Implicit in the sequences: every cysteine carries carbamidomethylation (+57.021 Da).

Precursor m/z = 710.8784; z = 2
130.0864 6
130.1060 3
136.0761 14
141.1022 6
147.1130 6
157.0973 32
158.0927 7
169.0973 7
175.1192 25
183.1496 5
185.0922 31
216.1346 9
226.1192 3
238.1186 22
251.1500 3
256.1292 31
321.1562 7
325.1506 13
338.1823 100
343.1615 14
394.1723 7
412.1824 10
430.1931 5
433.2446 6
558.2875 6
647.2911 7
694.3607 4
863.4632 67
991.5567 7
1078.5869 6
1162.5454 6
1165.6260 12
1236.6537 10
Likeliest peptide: SPASSKPISIDYR - 99%
Modified residues: none
Precursor error: +4.5 ppm
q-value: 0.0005
From protein: Fibronectin (FN1, Q28377)
Measured neutral mass: 1419.742 Da
Cleavage: one end was not made by the enzyme
Order not shown by the fragments: S1-P2, P7-D11
Peak assignments:
* 338.18 = y2+
* 863.46 = y7+
* 157.10 = a2+
* 256.13 = b3+
* 185.09 = b2+
* 175.12 = y1+
* 238.12 = b3-H2O+
* 343.16 = b4+
* 136.08 = Y immonium
* 325.15 = b4-H2O+
* 1165.63 = y10+
* 1236.65 = y11+
* 412.18 = b5-H2O+
* 216.13 = internal SK
* 169.10 = internal PA
* 991.56 = y8+
* 321.16 = y2-NH3+
* 158.09 = y1-NH3+
* 558.29 = b6+
* 141.10 = internal PA-CO
* 1078.59 = y9+
* 430.19 = b5+

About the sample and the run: In terms of species, the sample is from Equus caballus. Sample conditions: material: synovial fluid; health: healthy; collection: post mortem, abattoir; extract: ProteoMiner low-abundance protein enrichment, on-bead tryptic digest. The digest was prepared with trypsin. Acquired on Q Exactive.